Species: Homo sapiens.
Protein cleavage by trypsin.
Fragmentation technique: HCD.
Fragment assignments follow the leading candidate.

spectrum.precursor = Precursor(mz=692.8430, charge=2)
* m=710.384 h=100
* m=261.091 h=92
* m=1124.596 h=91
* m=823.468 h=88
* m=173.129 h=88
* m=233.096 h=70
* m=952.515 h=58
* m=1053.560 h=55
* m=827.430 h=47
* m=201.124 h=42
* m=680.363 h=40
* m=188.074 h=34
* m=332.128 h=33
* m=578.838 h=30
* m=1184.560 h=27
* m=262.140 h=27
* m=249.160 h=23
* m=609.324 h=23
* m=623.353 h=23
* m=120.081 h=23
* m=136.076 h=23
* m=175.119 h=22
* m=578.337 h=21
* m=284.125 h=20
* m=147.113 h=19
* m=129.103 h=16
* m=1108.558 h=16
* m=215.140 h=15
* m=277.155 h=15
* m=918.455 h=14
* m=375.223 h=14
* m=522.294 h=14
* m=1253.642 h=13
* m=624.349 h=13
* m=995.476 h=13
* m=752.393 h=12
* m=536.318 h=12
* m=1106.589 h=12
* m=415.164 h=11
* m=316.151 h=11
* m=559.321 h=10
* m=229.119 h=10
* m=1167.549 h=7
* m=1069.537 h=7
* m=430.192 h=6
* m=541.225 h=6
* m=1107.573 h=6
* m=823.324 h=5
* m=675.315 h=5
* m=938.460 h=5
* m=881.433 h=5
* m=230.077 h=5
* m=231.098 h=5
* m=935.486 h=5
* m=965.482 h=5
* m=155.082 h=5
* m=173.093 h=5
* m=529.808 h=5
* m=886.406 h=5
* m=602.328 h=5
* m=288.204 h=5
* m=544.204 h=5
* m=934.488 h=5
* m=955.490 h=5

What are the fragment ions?
175.119 (y1 +R); 288.204 (y2 +I); 536.318 (y4 +FT); 623.353 (y5 +S); 710.384 (y6 +S); 823.468 (y7 +L); 952.515 (y8 +E); 1053.560 (y9 +T); 1124.596 (y10 +A); 1253.642 (y11 +E); 261.091 (b2 +ME); 332.128 (b3 +A); 935.486 (y8-NH3); 1106.589 (y10-H2O); 1107.573 (y10-NH3); 415.164 (b4-H2O); 544.204 (b5-H2O); 233.096 (a2); 155.082 (AT-H2O internal); 173.093 (AT internal); 173.129 (LS-CO internal); 201.124 (LS internal); 215.140 (TI internal); 231.098 (TE internal); 120.081 (Imm-F)

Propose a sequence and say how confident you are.
MEATELSSFTIR
Probability correct: 0.99
Next best: none

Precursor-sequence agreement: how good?
That is an error of +0.7 ppm, since the calculated m/z is 692.8425.

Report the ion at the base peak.
Peak m/z 710.384 -> y6: the last 6 residues (SSFTIR), charge 1+.

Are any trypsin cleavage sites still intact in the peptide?
No missed cleavages.